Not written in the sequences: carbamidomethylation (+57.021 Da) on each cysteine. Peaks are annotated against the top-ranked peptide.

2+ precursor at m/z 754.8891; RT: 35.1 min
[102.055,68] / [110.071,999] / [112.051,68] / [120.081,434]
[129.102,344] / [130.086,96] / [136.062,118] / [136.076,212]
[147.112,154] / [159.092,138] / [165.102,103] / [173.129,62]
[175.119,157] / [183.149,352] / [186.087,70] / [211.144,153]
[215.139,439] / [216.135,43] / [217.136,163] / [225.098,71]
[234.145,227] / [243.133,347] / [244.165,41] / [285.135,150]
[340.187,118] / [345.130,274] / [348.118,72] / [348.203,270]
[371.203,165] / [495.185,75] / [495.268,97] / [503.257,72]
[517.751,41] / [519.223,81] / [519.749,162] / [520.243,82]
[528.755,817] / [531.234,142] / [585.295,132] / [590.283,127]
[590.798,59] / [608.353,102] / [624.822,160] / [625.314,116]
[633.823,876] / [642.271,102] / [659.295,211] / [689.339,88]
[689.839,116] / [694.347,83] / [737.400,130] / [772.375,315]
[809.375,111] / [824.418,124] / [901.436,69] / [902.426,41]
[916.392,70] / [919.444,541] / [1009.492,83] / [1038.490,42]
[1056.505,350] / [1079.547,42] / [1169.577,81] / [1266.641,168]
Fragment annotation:
imm E 102.055
imm H 110.071
imm F 120.081
y1-H2O 129.102
y1-NH3 130.086
y1 147.112
internal PL-CO 183.149
internal PL 211.144
a2 215.139
y2-H2O 216.135
internal HS 225.098
y2 234.145
b2 243.133
internal HF 285.135
b3 340.187
internal PLH 348.203
y3 371.203
internal PLHF 495.268
y8-H2O^2+ 519.749
y8-NH3^2+ 520.243
y8^2+ 528.755
y4 531.234
y9^2+ 585.295
internal PLHFL 608.353
y10-H2O^2+ 624.822
y10-NH3^2+ 625.314
y10^2+ 633.823
y5-NH3 642.271
y5 659.295
y11-H2O^2+ 689.339
y11-NH3^2+ 689.839
b6 737.400
y6 772.375
y7-H2O 901.436
y7-NH3 902.426
y7 919.444
y8-H2O 1038.490
y8 1056.505
y9 1169.577
y10 1266.641
Likeliest peptide: LEPLHFLQCHSK
Estimated probability: 0.99
Elemental formula: C68H105N19O18S | Monoisotopic mass: 1507.7606 Da | Explained intensity: 79% | Bond coverage: 10 of 11 | Taxon: Homo sapiens | Measured neutral mass: 1507.764 Da

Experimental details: Sample species: Homo sapiens. The sample: run type: fraction series; strain: HCCLM3; material: cells; health: hepatocellular carcinoma; method: Q Exactive, data-dependent LC-MS/MS. Fragmented using HCD.